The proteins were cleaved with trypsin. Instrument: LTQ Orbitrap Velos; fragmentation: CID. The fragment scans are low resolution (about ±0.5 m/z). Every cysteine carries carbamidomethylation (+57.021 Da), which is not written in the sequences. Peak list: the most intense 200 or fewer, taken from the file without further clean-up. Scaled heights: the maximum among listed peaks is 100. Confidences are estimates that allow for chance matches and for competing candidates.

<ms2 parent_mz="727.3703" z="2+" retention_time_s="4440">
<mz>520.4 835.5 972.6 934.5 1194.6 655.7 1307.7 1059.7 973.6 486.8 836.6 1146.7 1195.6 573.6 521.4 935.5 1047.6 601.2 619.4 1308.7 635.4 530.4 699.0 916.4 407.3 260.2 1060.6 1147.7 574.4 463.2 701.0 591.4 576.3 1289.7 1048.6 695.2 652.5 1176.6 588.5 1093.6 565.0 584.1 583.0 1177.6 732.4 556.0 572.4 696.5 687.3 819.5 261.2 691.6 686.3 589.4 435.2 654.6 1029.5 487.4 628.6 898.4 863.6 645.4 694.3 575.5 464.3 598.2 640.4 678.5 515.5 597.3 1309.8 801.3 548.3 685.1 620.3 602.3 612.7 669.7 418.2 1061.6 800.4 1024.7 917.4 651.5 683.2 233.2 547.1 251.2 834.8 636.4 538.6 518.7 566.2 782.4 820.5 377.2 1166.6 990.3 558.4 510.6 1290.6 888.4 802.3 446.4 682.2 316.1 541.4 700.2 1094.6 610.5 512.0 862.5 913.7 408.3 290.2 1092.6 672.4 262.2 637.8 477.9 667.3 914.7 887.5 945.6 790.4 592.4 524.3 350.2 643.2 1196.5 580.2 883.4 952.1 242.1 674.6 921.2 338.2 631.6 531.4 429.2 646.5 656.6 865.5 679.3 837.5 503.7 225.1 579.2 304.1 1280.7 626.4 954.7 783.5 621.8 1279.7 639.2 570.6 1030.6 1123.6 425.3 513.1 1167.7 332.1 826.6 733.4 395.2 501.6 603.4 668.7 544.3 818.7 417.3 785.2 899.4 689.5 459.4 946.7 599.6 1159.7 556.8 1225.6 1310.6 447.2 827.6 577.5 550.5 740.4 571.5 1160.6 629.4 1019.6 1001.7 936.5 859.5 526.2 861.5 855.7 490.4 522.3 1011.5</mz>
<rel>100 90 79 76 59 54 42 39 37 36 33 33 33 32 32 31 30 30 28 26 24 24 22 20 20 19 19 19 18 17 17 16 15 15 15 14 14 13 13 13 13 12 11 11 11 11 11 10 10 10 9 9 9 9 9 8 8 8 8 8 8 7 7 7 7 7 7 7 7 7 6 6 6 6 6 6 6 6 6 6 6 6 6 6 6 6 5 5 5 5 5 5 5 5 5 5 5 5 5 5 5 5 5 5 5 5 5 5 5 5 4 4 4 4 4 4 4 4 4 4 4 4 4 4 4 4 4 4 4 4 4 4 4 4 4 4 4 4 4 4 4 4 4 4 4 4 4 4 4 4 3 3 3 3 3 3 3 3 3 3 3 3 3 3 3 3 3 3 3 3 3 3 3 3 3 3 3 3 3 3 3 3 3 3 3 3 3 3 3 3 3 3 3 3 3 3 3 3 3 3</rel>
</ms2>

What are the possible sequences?
GSYSSHLSDLFIK (99%)

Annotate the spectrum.
260.2 (y2), 407.3 (y3), 520.4 (y4), 635.4 (y5), 835.5 (y7), 972.6 (y8), 486.8 (y8²⁺), 1059.7 (y9), 530.4 (y9²⁺), 1146.7 (y10), 655.7 (y11²⁺), 699.0 (y12²⁺), 395.2 (b4), 619.4 (b6), 732.4 (b7), 819.5 (b8), 934.5 (b9), 1047.6 (b10), 1194.6 (b11), 1307.7 (b12), 290.2 (b3-H2O), 377.2 (b4-H2O), 601.2 (b6-H2O), 801.3 (b8-H2O), 916.4 (b9-H2O), 1029.5 (b10-H2O), 1176.6 (b11-H2O), 1289.7 (b12-H2O), 408.3 (y3+i), 521.4 (y4+i), 602.3 (b6-H2O+i), 620.3 (b6+i), 636.4 (y5+i), 733.4 (b7+i), 820.5 (b8+i), 836.6 (y7+i), 917.4 (b9-H2O+i), 935.5 (b9+i), 973.6 (y8+i), 1030.6 (b10-H2O+i), 1048.6 (b10+i), 1060.6 (y9+i), 1147.7 (y10+i), 1177.6 (b11-H2O+i), 1195.6 (b11+i), 1290.6 (b12-H2O+i), 1308.7 (b12+i)

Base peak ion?
At m/z 520.4 the ion is y4, which denotes the last 4 residues (LFIK), charge 1+.

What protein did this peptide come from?
FMN-dependent NADH:quinone oxidoreductase (azoR, Q600K1, Mesomycoplasma hyopneumoniae), residues 15 to 27.

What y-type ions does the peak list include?
y2, y3, y4, y5, y7, y8, y9, y10, y11 and y12.